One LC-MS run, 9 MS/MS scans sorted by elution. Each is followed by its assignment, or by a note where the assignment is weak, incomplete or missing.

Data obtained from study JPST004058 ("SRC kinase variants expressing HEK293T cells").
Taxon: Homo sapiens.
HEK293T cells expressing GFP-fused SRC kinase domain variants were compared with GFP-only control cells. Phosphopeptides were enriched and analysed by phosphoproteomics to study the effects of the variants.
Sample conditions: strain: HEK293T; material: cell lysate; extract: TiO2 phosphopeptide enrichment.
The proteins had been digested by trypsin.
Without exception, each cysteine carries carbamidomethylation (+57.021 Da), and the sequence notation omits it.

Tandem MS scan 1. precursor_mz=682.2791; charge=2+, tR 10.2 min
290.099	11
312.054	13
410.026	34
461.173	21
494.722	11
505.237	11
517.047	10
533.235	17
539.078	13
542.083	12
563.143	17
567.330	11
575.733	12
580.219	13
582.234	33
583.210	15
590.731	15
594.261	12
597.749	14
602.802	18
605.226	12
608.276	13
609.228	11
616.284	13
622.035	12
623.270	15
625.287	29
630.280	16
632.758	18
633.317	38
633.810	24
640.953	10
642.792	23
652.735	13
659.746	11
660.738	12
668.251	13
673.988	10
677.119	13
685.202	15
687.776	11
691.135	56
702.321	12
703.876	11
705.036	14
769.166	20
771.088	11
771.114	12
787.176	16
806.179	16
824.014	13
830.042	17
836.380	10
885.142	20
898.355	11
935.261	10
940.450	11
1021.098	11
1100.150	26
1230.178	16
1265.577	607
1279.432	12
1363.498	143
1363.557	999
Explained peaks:
290.099	b(3)
505.237	a(5)
533.235	b(5)
609.228	b(10) 2+
630.280	b(6)
1363.557	precursor
Best hit: SDSSRPY(+79.97)SQEK (60%) or SDSSRPYS(+79.97)QEK (30%)
Protein match: Protein TASOR (TASOR, Q9UK61); Location: 1660-1670; Neutral mass: 1362.544 Da

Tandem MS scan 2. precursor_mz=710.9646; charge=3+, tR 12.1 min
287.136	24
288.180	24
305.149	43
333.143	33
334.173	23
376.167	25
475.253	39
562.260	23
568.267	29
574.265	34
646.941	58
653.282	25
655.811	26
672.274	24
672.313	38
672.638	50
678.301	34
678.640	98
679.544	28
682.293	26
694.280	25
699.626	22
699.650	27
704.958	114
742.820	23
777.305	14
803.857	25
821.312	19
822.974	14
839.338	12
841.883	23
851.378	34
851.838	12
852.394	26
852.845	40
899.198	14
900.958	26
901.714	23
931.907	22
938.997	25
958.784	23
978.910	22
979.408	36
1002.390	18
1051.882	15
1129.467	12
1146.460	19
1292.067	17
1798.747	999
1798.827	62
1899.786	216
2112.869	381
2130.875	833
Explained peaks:
305.149	a(4)
333.143	b(4)
475.253	y(5)
678.301	precursor-H3PO4 3+
704.958	precursor-H2O 3+
742.820	y(14) 2+
821.312	b(9)
978.910	y(19) 2+
979.408	y(19) 2+ isotope
1798.747	y(17)
1899.786	y(18)
2130.875	precursor
Best hit: SSGTPGCSSGTERPQS(+79.97)PGSSK (80%) or other (20%)
Neutral mass: 2129.872 Da

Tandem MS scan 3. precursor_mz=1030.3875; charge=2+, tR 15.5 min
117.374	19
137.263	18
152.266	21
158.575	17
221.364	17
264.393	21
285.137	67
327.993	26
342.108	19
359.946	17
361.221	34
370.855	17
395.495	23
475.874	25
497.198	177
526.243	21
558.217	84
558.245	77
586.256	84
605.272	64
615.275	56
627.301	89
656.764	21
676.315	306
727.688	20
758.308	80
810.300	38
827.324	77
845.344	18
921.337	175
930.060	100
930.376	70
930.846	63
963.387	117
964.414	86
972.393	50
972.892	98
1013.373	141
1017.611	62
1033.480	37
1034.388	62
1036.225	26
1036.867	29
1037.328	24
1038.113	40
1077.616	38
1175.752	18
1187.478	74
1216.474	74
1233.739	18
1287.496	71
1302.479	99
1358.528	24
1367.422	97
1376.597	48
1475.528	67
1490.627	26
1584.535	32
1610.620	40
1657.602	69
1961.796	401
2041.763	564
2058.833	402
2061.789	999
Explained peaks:
497.198	b(5)-H2O
586.256	b(6)
605.272	y(5)
676.315	y(6)
758.308	b(8)
827.324	b(9)-H2O
845.344	b(9)
921.337	y(17)-H2O 2+
1302.479	y(11)
1367.422	b(13)-NH3
1584.535	b(15)
1657.602	y(15)-NH3
Best hit: EAANEAGDSS(+79.97)QDEAEDDVK (60%) or EAANEAGDS(+79.97)SQDEAEDDVK (30%)
Protein match: DNA-directed RNA polymerase III subunit RPC5 (POLR3E, Q9NVU0); Location: 153-171; Neutral mass: 2058.760 Da

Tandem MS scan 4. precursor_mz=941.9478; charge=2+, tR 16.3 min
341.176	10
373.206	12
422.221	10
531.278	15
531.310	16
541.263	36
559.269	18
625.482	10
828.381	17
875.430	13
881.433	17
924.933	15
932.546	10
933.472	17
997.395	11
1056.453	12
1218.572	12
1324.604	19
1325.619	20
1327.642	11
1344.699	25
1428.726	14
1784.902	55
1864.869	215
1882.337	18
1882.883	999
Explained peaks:
373.206	y(3)
531.278	a(5)
541.263	b(5)-H2O
559.269	b(5)
1324.604	y(12)
1428.726	y(14)-H3PO4
1882.883	precursor
Best hit: EVQTTPSTASNKVS(+79.97)PEK (35%) or EVQTTPSTAS(+79.97)NKVSPEK (10%) or EVQTTPS(+79.97)TASNKVSPEK (5%) or other (50%)
Neutral mass: 1881.881 Da

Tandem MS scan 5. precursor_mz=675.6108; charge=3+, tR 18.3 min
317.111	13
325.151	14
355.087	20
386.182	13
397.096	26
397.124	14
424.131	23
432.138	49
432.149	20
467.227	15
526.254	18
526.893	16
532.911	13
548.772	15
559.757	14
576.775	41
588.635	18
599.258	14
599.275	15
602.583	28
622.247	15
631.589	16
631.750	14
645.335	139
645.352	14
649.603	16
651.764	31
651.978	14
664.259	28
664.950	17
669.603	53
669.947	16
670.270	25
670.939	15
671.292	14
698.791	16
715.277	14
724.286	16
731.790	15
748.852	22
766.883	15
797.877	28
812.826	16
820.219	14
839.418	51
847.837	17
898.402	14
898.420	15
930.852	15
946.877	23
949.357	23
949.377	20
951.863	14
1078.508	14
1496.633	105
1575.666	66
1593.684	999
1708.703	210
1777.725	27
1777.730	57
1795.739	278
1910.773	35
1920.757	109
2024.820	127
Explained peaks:
317.111	b(3)
432.138	b(4)
576.775	y(10) 2+
645.335	y(5)
669.603	precursor-H2O 3+
839.418	y(7)
930.852	b(16)-H2O 2+
946.877	y(16)-H2O 2+
1078.508	y(9)-NH3
1496.633	y(12)
1575.666	y(13)-H2O
1593.684	y(13)
1708.703	y(14)
1777.730	y(15)-H2O
1795.739	y(15)
1910.773	y(16)
2024.820	precursor
Best hit: NDSDPTY(+79.97)GQQGHPNTWK (95%)
Modified residues: phosphorylation on Y7; Molecular formula: C83H118N25O33P; Protein match: Lipoma-preferred partner (LPP, Q93052); Location: 311-327; Neutral mass: 2023.811 Da

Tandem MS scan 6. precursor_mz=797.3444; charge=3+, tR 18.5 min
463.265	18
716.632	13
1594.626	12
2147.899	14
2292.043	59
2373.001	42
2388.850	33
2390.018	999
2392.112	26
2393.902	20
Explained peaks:
463.265	y(8) 2+
716.632	y(18) 3+
2147.899	y(18)
2390.018	precursor
Best hit: LEASDCDHQQNS(+79.97)PTLERPGR (45%) or LEAS(+79.97)DCDHQQNSPTLERPGR (15%) or other (40%)
Neutral mass: 2389.011 Da

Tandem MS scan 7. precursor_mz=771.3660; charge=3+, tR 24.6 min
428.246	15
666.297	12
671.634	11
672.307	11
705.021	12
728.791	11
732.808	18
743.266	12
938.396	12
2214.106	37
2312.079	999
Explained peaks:
428.246	y(4)
671.634	y(18) 3+
2312.079	precursor
Best hit: SLVHEVGKPPQDVTDDS(+79.97)PPSK (45%) or SLVHEVGKPPQDVT(+79.97)DDSPPSK (5%) or S(+79.97)LVHEVGKPPQDVTDDSPPSK (5%) or other (45%)
Neutral mass: 2311.076 Da

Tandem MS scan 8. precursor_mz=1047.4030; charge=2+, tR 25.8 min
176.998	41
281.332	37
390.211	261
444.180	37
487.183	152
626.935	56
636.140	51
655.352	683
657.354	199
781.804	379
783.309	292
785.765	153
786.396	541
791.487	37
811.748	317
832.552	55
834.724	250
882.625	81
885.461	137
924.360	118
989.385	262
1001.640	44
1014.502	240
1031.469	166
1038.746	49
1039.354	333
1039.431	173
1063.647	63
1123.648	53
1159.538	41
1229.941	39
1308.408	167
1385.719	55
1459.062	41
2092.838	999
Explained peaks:
487.183	b(5)-H3PO4
655.352	y(6)
786.396	y(7)
885.461	y(8)
1014.502	y(9)
1308.408	b(11)
Best hit: NTSS(+79.97)DNS(+79.97)DVEVMPAQSPR (30%) or NT(+79.97)SSDNS(+79.97)DVEVMPAQSPR (30%) or NTS(+79.97)SDNS(+79.97)DVEVMPAQSPR (20%) or other (20%)
Protein match: Chromodomain-helicase-DNA-binding protein 8 (CHD8, Q9HCK8); Location: 547-564; Neutral mass: 2092.791 Da

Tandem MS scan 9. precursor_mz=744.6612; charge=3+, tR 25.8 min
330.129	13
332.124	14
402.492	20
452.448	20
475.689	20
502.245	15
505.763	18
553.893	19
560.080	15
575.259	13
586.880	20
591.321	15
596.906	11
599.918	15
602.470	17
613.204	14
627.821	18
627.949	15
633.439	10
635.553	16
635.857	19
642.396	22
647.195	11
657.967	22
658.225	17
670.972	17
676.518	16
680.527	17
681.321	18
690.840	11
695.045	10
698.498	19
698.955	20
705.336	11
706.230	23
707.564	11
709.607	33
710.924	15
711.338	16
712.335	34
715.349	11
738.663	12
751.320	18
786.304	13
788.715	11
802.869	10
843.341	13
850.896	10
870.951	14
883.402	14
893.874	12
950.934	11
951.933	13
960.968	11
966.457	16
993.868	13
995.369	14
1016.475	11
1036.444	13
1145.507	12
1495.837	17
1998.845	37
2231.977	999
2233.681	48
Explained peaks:
332.124	b(3)
738.663	precursor-H2O 3+
751.320	b(13)-NH3 2+
843.341	y(7)
850.896	b(15)-H3PO4 2+
950.934	y(16) 2+
966.457	y(17)-H3PO4 2+
1998.845	b(17)
2231.977	precursor
Best hit: MAEELKPMDTDKES(+79.97)IAESK (60%) or MAEELKPMDT(+79.97)DKESIAESK (20%) or MAEELKPMDTDKESIAES(+79.97)K (5%)
Protein match: Protein O-GlcNAcase (OGA, O60502); Location: 492-510; Neutral mass: 2230.962 Da